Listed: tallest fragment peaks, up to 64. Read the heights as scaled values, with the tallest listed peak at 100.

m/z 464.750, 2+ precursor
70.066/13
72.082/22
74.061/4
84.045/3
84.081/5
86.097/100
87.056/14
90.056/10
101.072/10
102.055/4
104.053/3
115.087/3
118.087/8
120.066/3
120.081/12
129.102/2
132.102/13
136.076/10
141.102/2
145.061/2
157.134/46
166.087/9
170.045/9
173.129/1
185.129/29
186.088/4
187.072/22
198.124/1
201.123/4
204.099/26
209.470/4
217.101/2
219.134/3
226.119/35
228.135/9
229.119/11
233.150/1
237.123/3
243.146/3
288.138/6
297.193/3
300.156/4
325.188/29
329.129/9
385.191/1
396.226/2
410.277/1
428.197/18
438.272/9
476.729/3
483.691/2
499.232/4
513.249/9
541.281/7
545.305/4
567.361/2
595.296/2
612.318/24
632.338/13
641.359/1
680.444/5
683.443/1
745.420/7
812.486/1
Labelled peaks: 90.056 (y1 +A), 204.099 (y2 +N), 641.359 (y6), 185.129 (b2 +AL), 288.138 (b3 +C), 385.191 (b4 +P), 513.249 (b5 +Q), 612.318 (b6 +V), 186.088 (y2-H2O), 187.072 (y2-NH3), 300.156 (y3-NH3), 595.296 (b6-NH3), 157.134 (a2), 198.124 (int PQ-CO), 217.101 (int LC), 226.119 (int PQ), 228.135 (int QV), 325.188 (int PQV), 329.129 (int CPQ), 428.197 (int CPQV), 438.272 (int PQVI), 70.066 (imm(P)), 72.082 (imm(V)), 84.045 (imm(Q-NH3)), 86.097 (imm(L/I)), 87.056 (imm(N)), 101.072 (imm(Q))
Leading candidate: ALCPQVINA (0.99)
Chemical formula: C40H69N11O12S
Calculated monoisotopic mass: 927.4848 Da
Bonds covered: 7 of 8
Protein: Catenin alpha-1 (CTNNA1, P35221)
Position in protein: 459-467
Measured neutral mass: 927.485 Da
Order not shown by the fragments: A1-L2

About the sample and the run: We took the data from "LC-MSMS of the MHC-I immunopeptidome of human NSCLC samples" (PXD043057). The specimen is from Homo sapiens. Sample details: material: lung tumor tissue; clinical group: non-small cell lung carcinoma; extract: MHC class I immunoprecipitation (W6/32), eluted peptides. Enzyme field: none; sample not digested. Note that the instrument was orbitrap.